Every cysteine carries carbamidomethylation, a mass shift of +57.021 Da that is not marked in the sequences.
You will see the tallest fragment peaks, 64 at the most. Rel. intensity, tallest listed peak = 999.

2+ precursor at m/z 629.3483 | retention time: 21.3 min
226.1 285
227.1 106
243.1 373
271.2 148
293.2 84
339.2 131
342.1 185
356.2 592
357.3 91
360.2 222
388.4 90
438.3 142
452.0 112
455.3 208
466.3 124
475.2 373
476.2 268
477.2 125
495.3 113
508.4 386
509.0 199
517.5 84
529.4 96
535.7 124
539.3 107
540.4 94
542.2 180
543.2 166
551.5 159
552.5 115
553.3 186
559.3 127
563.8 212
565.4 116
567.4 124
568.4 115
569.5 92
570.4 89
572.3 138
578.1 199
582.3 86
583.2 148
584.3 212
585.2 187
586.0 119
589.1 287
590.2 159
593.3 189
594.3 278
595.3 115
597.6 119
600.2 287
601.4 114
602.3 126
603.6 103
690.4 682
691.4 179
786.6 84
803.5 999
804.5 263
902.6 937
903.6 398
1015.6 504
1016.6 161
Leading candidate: NQIVLTNDKGR
Chance of being right: 50%
Lower-ranked matches: NQIVITNDKGR (prob. 50%)
The sequence fits with Ile and with Leu.
Neutral mass: 1256.682 Da
Ion assignments, taking the likeliest candidate:
y3: 360.2
y4: 475.2
y6: 690.4
y7: 803.5
y8: 902.6
y8++: 452.0
y9: 1015.6
y9++: 508.4
b2: 243.1
b3: 356.2
b4: 455.3
b2-NH3: 226.1
b3-NH3: 339.2
b4-NH3: 438.3
y5-NH3 or y10++: 572.3
b3 iso1: 357.3
y6 iso1: 691.4
y7 iso1: 804.5
y8 iso1: 903.6
y9 iso1: 1016.6

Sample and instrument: The material is from Trypanosoma cruzi Dm28c. Experimental condition: strain: Dm28c; genotype: wild type. Proteolysis: trypsin. The spectra were recorded on LTQ Orbitrap XL ETD. Fragment m/z values are accurate only to about 0.5.